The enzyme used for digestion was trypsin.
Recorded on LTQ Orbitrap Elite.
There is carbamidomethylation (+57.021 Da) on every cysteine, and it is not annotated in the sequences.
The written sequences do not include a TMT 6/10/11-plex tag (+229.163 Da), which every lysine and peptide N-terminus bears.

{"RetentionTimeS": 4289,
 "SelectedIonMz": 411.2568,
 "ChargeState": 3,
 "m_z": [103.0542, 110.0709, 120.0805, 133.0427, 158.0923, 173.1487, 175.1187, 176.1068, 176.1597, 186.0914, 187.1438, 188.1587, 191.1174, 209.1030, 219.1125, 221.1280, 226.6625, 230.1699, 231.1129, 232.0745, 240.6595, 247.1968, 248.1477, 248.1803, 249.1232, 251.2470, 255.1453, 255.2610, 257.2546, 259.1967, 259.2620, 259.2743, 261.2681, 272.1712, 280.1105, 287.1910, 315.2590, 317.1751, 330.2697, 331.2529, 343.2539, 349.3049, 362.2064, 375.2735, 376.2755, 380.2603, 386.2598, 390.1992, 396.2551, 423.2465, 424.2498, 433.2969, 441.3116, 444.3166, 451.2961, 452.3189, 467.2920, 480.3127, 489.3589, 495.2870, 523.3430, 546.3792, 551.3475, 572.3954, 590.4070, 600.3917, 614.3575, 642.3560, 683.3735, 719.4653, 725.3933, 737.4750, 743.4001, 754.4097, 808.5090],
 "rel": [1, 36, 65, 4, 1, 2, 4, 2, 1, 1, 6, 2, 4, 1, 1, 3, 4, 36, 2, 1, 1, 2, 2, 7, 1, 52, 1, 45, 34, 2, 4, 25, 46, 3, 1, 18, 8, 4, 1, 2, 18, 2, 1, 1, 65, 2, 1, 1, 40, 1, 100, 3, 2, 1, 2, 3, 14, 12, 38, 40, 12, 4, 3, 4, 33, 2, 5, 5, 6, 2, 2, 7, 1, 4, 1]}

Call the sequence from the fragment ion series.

Converting the precursor at m/z 411.2568 (3+) to neutral mass gives 1230.749 Da.

y-ion ladder, read starting at the C-terminus, from H2O plus a proton (19.018):
y1 376.2755: +357.2577 = K(+229.16)
y2 489.3589: +113.0834 = L/I
y3 590.4070: +101.0481 = T
y4 737.4750: +147.0680 = F
y5 808.5090: +71.0340 = A
From the last y ion up to MH+: 423.25 = a gap that could be G + H, after taking off the terminal +229.16

Start at 1.007 (a proton) and follow the b series from the N-terminus:
b1 287.1910: +286.1837 = G with the terminal +229.16
b2 424.2498: +137.0588 = H
b3 495.2870: +71.0372 = A
b4 642.3560: +147.0690 = F
b5 743.4001: +101.0441 = T
Gap from the last b ion to MH+ - H2O: 470.35 = a gap that could be K(+229.16) + L/I

The matched peptide is GHAFTLK, calculated mass 1230.749 Da. The ladders do not distinguish L from I.

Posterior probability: 0.99
Matched peaks:
110.0709	imm H
120.0805	imm F
191.1174	int(AF-CO)
209.1030	int(HA)
219.1125	int(AF)
221.1280	int(FT-CO)
230.1699	cleaved tag
231.1129	int(FT-H2O)
248.1477	b3++
249.1232	int(FT)
259.1967	a1
287.1910	b1
362.2064	int(FTL)
376.2755	y1
396.2551	a2
424.2498	b2
467.2920	a3
489.3589	y2
495.2870	b3
572.3954	y3-H2O
590.4070	y3
614.3575	a4
642.3560	b4
719.4653	y4-H2O
725.3933	b5-H2O
737.4750	y4
743.4001	b5
808.5090	y5